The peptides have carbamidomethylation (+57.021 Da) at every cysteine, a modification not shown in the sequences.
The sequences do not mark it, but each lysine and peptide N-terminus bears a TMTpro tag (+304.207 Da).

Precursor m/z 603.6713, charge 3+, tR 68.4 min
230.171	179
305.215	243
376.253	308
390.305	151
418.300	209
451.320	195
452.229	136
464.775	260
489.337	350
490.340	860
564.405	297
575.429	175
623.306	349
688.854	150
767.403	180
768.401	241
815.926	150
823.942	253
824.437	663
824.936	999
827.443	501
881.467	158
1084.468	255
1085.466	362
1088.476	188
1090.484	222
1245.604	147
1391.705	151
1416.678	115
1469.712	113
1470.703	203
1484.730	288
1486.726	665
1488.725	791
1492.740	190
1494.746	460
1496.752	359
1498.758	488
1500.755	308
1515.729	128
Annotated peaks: no ion series assigned
Likeliest peptide: no reliable match
Precursor neutral mass: 1807.992 Da

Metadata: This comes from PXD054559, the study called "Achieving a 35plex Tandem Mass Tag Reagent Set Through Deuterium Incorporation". The biological material was derived from Homo sapiens. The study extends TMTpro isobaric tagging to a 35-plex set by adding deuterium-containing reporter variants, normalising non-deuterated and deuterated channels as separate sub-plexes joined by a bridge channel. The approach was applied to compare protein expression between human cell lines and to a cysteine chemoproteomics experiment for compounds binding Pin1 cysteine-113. Sample details: material: cells. Proteins were proteolysed with trypsin. Dissociation method: HCD.